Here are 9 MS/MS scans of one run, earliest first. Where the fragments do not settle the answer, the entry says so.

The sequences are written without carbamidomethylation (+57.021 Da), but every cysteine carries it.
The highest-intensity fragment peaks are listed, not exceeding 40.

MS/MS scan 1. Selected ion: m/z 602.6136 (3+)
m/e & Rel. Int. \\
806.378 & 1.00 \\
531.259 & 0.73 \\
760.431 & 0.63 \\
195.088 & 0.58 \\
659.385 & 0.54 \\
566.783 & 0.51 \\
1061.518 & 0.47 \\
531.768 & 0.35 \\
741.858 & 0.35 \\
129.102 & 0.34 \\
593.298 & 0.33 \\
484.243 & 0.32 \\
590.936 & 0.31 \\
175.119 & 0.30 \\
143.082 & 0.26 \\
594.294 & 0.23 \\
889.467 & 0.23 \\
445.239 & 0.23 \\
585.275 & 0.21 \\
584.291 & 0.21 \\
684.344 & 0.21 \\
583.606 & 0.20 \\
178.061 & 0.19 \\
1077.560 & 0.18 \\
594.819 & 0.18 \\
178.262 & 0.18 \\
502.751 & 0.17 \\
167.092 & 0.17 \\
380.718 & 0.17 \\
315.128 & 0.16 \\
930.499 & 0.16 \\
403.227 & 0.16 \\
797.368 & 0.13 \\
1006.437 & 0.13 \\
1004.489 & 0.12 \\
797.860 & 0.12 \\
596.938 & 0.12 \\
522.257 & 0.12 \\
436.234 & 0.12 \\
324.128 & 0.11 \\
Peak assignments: 167.092 a2; 175.119 y1; 195.088 b2; 324.128 b3; 484.243 y8^2; 583.606 y15^3; 596.938 precursor-17^3; 684.344 y12^2; 741.858 y13^2; 797.368 y14-18^2; 797.860 y14-17^2; 806.378 y14^2
Shortlist:
#1 GHEDTIADQEANRHGR	probable
Modified residues: none
Share of listed intensity explained: 32%
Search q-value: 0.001
Protein's organism: Mus musculus
Probably co-isolated: AAGDETGAKVER, 2+, precursor 602.30. Ions: 143.082 b2; 315.128 b4; 659.385 y6; 760.431 y7; 1061.518 y10

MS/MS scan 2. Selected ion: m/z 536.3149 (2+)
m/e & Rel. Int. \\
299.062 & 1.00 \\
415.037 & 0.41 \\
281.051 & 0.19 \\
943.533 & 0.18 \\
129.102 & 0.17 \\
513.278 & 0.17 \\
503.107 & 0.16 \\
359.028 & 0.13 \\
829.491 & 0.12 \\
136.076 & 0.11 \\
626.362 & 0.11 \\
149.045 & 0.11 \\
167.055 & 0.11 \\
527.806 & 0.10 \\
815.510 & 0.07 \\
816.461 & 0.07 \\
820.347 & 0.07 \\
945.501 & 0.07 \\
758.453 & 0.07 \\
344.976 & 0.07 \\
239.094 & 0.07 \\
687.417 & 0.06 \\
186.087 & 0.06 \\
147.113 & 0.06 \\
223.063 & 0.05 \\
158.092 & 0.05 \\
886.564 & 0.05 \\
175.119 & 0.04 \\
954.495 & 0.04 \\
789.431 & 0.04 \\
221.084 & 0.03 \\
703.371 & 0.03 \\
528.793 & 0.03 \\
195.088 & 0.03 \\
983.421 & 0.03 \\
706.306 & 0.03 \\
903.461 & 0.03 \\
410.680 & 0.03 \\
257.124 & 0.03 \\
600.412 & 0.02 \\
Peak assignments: 158.092 y1-17; 175.119 y1; 527.806 precursor-17^2; 687.417 y6; 758.453 y7; 829.491 y8; 943.533 y9
Shortlist:
#1 KNAASQLAIR	probable
Modified residues: none
Share of listed intensity explained: 14%
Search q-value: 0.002
Protein's organism: Mus musculus
Probably co-isolated: M(ox)KETAENYLGHTAK, 3+, precursor 536.93. Ions: 147.113 y1; 513.278 y5; 626.362 y6; 706.306 b6; 789.431 y7; 820.347 b7; 983.421 b8

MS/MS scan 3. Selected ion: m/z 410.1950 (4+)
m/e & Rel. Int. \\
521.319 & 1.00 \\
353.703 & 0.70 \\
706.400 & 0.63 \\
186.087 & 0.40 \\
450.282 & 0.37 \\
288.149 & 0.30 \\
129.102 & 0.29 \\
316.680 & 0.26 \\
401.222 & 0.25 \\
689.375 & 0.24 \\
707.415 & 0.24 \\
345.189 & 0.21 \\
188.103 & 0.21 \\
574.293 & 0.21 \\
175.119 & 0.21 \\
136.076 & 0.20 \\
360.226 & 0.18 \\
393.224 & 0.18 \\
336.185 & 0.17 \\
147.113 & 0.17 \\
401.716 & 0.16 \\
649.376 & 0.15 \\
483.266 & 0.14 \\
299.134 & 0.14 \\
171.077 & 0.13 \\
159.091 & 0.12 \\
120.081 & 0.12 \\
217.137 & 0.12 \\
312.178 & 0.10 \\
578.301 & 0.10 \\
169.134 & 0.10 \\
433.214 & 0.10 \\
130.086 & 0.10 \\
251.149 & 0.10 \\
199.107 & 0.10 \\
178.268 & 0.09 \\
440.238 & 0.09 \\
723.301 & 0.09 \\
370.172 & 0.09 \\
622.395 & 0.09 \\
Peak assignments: 120.081 imm. F; 136.076 imm. Y; 175.119 y1; 251.149 b2; 288.149 y4^2
Shortlist:
#1 HLYFACRDDRER	probable
Modified residues: only the fixed ones
Share of listed intensity explained: 11%
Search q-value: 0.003
Protein's organism: Mus musculus

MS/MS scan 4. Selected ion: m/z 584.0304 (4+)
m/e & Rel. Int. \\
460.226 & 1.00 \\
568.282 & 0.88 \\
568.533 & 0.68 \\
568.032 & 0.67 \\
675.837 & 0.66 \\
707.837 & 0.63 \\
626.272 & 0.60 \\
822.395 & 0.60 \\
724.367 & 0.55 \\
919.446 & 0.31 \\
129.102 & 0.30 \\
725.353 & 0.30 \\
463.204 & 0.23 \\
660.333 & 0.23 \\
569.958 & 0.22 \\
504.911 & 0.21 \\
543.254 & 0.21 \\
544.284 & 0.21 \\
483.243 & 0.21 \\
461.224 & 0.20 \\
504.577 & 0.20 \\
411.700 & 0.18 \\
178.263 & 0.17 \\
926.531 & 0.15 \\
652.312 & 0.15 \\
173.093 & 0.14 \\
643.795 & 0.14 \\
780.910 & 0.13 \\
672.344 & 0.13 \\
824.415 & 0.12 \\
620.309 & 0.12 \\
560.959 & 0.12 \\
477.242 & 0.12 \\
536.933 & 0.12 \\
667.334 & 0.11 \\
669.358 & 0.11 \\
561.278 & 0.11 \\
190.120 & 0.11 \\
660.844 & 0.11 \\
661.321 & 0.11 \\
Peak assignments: 411.700 y7^2; 460.226 y8^2; 463.204 y4; 504.577 b13^3; 504.911 b13^3 isotope; 536.933 b14^3; 543.254 b9^2; 568.032 precursor-64^4; 568.282 precursor-64^4 isotope; 568.533 precursor-64^4 2nd isotope; 569.958 b15^3; 626.272 y5; 643.795 b11^2; 707.837 b12^2; 725.353 y6; 822.395 y7; 919.446 y8
Shortlist:
#1 RPMGQM(ox)RPDNSKPPVYGACR	uncertain
#2 RPM(ox)GQMRPDNSKPPVYGACR	uncertain
The doubt is over which residue is modified.
Protein's organism: Mus musculus

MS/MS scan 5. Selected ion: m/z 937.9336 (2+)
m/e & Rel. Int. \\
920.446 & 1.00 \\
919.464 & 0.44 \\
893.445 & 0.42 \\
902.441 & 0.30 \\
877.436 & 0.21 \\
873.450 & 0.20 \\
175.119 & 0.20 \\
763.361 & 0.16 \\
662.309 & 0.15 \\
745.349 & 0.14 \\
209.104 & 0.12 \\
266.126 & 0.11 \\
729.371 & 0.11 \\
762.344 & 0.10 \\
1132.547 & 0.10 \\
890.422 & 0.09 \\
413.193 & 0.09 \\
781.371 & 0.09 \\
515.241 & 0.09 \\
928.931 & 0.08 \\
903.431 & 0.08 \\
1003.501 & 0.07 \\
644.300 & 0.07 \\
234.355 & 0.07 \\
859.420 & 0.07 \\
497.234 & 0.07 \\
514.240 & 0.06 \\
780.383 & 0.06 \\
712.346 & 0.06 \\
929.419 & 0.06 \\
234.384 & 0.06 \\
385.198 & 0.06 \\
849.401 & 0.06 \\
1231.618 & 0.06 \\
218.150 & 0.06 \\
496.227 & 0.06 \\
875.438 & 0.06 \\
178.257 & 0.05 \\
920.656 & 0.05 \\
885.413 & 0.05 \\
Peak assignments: 218.150 y2; 515.241 y5-18; 890.422 y8; 928.931 precursor-18^2; 929.419 precursor-17^2; 1003.501 y9; 1132.547 y10; 1231.618 y11
Shortlist:
#1 EGAEEQVEIKDNEGEAK	probable
Modified residues: none
Share of listed intensity explained: 11%
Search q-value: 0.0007
Protein's organism: Mus musculus

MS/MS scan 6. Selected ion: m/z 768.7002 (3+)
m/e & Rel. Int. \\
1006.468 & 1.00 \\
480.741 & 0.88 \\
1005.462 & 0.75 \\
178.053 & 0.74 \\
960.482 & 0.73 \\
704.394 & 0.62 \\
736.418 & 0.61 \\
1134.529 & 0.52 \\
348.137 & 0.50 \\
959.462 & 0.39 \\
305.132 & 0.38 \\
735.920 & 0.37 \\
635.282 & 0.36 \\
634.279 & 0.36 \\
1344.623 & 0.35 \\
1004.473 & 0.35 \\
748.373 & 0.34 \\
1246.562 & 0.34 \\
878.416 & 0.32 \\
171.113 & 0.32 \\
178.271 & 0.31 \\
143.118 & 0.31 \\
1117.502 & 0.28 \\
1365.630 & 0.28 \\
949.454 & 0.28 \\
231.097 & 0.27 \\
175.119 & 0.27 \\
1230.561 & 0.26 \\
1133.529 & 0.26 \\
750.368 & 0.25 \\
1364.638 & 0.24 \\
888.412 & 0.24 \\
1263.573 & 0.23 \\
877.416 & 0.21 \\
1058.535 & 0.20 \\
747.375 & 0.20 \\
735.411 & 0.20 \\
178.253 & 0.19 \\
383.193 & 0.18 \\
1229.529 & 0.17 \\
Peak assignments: 175.119 y1; 231.097 b2; 480.741 y8^2; 888.412 b8; 959.462 b9; 960.482 y8; 1058.535 b10; 1229.529 y11-17; 1230.561 b12; 1246.562 y11; 1344.623 b13
Shortlist:
#1 ETARPGFEAVDGNPETNKSER	probable
Modified residues: none
Share of listed intensity explained: 27%
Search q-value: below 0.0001
Protein's organism: Mus musculus

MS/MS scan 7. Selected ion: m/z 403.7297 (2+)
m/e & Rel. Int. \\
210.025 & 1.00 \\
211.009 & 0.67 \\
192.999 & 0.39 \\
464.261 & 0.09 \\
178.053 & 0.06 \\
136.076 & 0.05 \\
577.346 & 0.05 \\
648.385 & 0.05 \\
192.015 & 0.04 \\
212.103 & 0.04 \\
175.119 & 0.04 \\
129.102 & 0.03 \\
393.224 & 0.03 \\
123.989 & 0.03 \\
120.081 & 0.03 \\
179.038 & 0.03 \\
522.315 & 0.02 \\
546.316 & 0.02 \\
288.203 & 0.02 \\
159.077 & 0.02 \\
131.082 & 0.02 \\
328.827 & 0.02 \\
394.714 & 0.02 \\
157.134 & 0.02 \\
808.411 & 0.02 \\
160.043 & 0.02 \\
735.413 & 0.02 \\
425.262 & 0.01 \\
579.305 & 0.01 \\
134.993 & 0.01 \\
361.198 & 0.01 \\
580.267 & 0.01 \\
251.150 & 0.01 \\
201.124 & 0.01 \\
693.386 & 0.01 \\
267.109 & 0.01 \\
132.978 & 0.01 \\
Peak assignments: 120.081 imm. F; 131.082 a2; 159.077 b2; 175.119 y1; 212.103 b3-18; 393.224 y3; 464.261 y4; 577.346 y5; 648.385 y6; 735.413 y7
Shortlist:
#1 ASALAFAR	probable
Modified residues: none
Share of listed intensity explained: 13%
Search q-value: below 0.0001
Protein's organism: Mus musculus

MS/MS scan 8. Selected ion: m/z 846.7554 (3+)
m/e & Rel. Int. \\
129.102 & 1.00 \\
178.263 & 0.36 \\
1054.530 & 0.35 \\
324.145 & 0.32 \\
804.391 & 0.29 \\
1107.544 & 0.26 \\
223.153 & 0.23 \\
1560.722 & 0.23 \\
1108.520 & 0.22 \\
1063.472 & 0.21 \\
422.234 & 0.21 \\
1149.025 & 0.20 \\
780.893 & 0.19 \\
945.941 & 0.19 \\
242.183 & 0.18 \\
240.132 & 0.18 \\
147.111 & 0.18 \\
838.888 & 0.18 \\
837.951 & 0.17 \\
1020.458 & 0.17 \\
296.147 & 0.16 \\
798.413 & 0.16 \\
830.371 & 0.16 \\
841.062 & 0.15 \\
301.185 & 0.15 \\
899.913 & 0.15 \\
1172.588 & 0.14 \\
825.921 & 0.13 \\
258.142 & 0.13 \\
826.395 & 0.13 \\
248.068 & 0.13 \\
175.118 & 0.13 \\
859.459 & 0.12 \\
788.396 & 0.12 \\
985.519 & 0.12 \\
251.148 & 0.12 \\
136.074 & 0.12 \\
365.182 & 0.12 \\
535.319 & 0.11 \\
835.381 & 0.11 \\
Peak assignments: 129.102 y1-18; 136.074 imm. Y; 147.111 y1; 242.183 b2; 258.142 y2-17; 422.234 y3; 535.319 y4; 841.062 precursor-17^3; 985.519 y8; 1149.025 y19^2; 1560.722 y13
Shortlist:
#1 LKSCVDFKPYEGESSYIIFQK	probable
Modified residues: only the fixed ones
Share of listed intensity explained: 33%
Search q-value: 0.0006
Protein's organism: Mus musculus

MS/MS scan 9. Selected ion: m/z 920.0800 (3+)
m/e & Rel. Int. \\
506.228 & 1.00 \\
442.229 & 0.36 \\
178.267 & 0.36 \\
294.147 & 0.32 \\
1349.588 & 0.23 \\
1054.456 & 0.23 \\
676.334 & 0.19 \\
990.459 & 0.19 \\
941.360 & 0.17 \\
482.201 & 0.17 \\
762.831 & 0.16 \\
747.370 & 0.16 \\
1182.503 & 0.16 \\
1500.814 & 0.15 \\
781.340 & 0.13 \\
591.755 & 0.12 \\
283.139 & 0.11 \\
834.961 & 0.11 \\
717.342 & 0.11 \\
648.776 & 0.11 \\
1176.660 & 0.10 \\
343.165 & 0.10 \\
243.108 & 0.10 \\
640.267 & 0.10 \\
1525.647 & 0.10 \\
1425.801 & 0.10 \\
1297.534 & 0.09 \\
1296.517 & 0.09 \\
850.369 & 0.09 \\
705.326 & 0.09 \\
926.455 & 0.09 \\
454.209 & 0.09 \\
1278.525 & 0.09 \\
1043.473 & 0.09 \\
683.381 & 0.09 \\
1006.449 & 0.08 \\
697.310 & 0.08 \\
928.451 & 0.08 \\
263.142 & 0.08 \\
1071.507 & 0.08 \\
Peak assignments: 243.108 QN internal; 294.147 y2; 442.229 y4-64; 482.201 b5; 506.228 y4; 591.755 b11^2; 640.267 b12-17^2; 648.776 b12^2; 676.334 y6; 705.326 b13^2; 747.370 y7; 762.831 b14^2; 781.340 b8; 926.455 y9-64; 941.360 b9; 990.459 y9; 1006.449 b18^2; 1054.456 b10; 1182.503 b11; 1278.525 b12-18; 1349.588 y12
Shortlist:
#1 DGTAHPAMCLQNLDMLNEAGLPDM(ox)K	secure
Modified residues: oxidation on M24
Share of listed intensity explained: 67%
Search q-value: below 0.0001
Protein's organism: Mus musculus

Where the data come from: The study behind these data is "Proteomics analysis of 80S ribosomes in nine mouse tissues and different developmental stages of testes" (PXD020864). The sample derives from Mus musculus. The study profiles the protein composition of 80S monosomes purified from nine adult mouse tissues to look for tissue-specific ribosome heterogeneity. It also profiles testes at 1, 2, 3 and 4 weeks after birth to follow ribosome composition during testis development. Sample conditions: material: kidney; time: adult; extract: 80S ribosome (monosome) proteins. The sample was digested using trypsin. The spectra come from Orbitrap Fusion Lumos, and fragmentation was by HCD.